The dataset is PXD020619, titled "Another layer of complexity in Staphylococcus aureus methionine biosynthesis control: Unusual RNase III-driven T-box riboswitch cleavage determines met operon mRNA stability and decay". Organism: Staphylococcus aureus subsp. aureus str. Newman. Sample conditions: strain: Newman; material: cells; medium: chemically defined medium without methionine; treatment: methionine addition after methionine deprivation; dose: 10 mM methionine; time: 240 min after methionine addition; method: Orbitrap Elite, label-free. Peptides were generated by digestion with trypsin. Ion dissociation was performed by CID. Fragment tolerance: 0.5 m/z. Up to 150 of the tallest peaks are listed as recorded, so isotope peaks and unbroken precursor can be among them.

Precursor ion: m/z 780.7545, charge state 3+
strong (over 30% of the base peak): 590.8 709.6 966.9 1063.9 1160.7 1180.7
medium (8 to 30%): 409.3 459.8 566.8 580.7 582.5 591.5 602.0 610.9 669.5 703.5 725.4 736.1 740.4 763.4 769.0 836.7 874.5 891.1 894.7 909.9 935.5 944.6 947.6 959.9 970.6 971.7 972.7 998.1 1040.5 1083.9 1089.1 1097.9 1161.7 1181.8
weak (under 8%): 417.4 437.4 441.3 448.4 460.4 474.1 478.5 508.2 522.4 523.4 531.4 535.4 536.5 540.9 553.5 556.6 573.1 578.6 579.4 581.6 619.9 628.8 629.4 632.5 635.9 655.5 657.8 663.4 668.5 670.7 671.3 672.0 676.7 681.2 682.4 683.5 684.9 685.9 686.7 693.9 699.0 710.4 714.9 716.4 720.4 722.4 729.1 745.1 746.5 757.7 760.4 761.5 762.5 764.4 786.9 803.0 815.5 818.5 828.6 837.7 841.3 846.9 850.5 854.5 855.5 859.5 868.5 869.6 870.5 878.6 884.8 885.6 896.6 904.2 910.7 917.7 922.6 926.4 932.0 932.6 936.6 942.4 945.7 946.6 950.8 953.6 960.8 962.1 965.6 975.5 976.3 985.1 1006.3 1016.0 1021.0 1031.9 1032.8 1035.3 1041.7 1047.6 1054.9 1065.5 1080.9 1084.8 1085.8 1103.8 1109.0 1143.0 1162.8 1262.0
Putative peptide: DVPQ[Deamidated]IIWHGLPLTEAFLFSR
Confidence in the match: 35%
Close rivals: something unlisted 65%
Ion assignments: 409.3 (y3), 441.3 (b4), 522.4 (y4), 580.7 (b10 2+), 590.8 (y10 2+), 669.5 (y5), 709.6 (y18 3+), 740.4 (y6), 836.7 (b15 2+), 909.9 (b16 2+), 966.9 (b17 2+), 970.6 (y8), 971.7 (y8 iso1), 1040.5 (b18 2+), 1047.6 (b9), 1063.9 (y18 2+), 1083.9 (b19 2+), 1160.7 (b10), 1161.7 (b10 iso1), 1180.7 (y10), 1181.8 (y10 iso1)